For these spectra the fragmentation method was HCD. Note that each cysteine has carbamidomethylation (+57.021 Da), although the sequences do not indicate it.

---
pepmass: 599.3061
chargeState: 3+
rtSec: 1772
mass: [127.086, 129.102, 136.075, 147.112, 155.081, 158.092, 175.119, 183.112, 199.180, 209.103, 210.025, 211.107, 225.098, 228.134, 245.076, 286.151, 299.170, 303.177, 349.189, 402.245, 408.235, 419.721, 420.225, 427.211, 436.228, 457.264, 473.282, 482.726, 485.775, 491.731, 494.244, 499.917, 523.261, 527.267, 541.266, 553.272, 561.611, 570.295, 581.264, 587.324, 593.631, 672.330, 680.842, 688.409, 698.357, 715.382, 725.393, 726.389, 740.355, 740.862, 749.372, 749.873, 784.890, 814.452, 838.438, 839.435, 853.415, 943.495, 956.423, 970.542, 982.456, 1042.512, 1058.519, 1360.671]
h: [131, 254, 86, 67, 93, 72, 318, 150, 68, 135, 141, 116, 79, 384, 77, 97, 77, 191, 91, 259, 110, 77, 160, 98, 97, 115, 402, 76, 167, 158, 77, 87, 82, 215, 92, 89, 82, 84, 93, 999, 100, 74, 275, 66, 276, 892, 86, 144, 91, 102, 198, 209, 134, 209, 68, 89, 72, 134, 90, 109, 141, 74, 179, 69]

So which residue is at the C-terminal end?
Arginine (R)

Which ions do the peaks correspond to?
y(1) = 175.119, y(2) = 303.177, y(3) = 402.245, y(4) = 473.282, y(5) = 587.324, y(6) = 715.382, y(7) = 814.452, y(8) = 943.495, y(9) = 1058.519, y(12) = 1360.671, y(12)(2+) = 680.842, y(13)(2+) = 749.372, y(13)(3+) = 499.917, y(14)(2+) = 784.890, y(15)(3+) = 561.611, b(2) = 228.134, b(3) = 299.170, b(4) = 436.228, b(5) = 523.261, b(8) = 853.415, b(8)(2+) = 427.211, b(9) = 982.456, b(9)(2+) = 491.731, b(10)(2+) = 541.266, y(1)-17 = 158.092, y(2)-17 = 286.151, y(5)-17 = 570.295, y(6)-17 = 698.357, y(12)-17(2+) = 672.330, y(13)-17(2+) = 740.862, b(2)-17 = 211.107, b(9)-18(2+) = 482.726, a(4) = 408.235, precursor-17(3+) = 593.631, internal AH = 209.103, internal HS = 225.098, internal DE = 245.076, y(13)(2+)+i = 749.873

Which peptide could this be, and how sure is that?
{"LNAHSSKDEVQNAVQR": "99%"}